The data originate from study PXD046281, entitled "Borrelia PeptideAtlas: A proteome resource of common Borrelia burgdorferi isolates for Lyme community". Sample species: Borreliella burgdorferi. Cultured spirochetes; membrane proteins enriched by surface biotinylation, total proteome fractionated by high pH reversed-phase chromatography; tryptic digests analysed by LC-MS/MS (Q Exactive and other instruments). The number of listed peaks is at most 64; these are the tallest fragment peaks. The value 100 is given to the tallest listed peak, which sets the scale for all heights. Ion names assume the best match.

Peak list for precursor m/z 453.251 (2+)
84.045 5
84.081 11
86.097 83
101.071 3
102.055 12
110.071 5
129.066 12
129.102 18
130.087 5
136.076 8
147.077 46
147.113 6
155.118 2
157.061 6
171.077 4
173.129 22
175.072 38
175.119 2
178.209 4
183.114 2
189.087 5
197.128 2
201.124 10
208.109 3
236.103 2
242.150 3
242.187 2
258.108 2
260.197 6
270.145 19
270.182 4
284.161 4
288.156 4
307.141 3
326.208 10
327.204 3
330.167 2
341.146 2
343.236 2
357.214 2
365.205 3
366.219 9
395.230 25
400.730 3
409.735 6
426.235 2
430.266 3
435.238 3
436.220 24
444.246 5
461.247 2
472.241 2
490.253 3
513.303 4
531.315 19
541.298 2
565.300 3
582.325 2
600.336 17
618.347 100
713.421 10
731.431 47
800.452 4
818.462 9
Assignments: 84.08 (immonium K-NH3), 86.10 (immonium L/I), 147.08 (a2), 157.06 (b2-H2O), 175.07 (b2), 201.12 (y2-H2O), 242.19 (int(LK)), 270.15 (b3-H2O), 288.16 (b3), 357.21 (y7-H2O++), 366.22 (y7++), 400.73 (b8++), 409.74 (y8++), 444.25 (p-H2O++), 472.24 (y5-H2O), 490.25 (y5), 600.34 (y6-H2O), 618.35 (y6), 713.42 (y7-H2O), 731.43 (y7), 800.45 (b8), 818.46 (y8)
Interpretation: SSLKGN[Deamidated]VLS
ID confidence: 0.98
Elemental formula: C38H68N10O15; Backbone bonds with an ion: 5 of 8